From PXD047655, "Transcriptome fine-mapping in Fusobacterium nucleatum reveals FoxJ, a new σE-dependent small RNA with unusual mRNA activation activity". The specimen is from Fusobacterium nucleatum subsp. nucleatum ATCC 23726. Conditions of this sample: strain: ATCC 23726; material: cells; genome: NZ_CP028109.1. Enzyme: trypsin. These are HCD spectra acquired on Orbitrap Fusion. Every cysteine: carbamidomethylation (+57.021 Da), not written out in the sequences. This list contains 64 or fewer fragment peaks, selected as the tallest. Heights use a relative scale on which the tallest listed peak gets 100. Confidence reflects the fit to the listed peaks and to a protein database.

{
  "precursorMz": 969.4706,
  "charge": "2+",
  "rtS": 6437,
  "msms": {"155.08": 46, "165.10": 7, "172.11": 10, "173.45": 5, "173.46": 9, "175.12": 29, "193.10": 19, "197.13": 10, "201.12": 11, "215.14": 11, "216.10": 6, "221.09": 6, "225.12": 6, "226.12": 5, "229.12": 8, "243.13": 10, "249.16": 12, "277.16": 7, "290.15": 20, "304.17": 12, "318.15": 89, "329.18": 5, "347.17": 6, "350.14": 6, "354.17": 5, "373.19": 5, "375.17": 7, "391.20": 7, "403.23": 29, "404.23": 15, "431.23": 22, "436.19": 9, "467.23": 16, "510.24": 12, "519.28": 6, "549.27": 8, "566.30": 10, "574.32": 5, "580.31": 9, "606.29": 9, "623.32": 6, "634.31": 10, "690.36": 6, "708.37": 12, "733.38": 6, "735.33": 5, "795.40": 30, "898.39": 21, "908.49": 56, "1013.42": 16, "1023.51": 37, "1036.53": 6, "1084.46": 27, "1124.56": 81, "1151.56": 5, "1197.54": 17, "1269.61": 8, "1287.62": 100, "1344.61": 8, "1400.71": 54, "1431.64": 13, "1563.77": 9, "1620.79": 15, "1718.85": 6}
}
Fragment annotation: 175.12 [y1 +R], 304.17 [y2 +E], 467.23 [y3 +Y], 580.31 [y4 +I], 708.37 [y5 +Q], 795.40 [y6 +S], 908.49 [y7 +L], 1023.51 [y8 +D], 1124.56 [y9 +T], 1287.62 [y10 +Y], 1400.71 [y11 +L], 1563.77 [y12 +Y], 1620.79 [y13 +G], 221.09 [b2 +GY], 318.15 [b3 +P], 375.17 [b4 +G], 690.36 [y5-18], 1269.61 [y10-18], 193.10 [a2], 290.15 [a3], 347.17 [a4], 155.08 [int. PG], 201.12 [int. LS], 216.10 [int. SQ], 229.12 [int. DL], 249.16 [int. YL-28], 277.16 [int. YL], 329.18 [int. LSQ], 431.23 [int. PGYL]
Proposed sequence: GYPGYLYTDLSQIYER (firm)
Modified residues: none
Calculated mass: 1936.9207 Da
Precursor mass error: +3.1 ppm
Cleavages seen: 14 of 15
Taxon: Fusobacterium nucleatum
Residues the ladder does not order: G1-Y2